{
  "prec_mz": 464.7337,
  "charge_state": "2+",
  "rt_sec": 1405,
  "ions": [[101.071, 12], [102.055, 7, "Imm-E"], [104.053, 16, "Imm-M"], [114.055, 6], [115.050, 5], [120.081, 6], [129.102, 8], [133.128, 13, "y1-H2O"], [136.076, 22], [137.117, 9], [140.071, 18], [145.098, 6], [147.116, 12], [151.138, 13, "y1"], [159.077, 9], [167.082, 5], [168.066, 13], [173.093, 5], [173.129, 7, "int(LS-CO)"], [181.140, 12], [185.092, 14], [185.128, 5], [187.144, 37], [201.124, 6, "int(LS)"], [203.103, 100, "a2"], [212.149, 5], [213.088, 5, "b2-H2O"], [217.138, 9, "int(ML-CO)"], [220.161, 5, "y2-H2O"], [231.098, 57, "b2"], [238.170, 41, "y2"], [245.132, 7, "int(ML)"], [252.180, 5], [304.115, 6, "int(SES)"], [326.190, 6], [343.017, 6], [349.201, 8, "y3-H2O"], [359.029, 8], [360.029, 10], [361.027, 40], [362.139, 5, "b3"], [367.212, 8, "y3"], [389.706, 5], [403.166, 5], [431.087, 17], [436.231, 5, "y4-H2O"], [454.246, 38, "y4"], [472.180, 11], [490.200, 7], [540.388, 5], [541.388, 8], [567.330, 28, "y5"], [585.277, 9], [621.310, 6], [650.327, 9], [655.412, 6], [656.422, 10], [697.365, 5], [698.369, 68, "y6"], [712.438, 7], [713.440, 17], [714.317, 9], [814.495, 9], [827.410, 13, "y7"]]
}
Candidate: TEMLSESK[Label:2H(4)]
Probability: 0.99
Elemental formula: C37H61[2H]4N9O16S | Mass error: +0.8 ppm | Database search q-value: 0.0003 | Measured neutral mass: 927.453 Da | Order not shown by the fragments: none

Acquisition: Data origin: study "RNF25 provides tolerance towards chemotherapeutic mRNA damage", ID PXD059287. Organism(s): Homo sapiens. Experimental condition: strain: HAP1; material: cells; dose: 5 µM; time: 4 hours; extract: diGly (ubiquitin remnant) peptide enrichment. The proteins underwent trypsin digestion. Which instrument and fragmentation? Q Exactive Plus and HCD.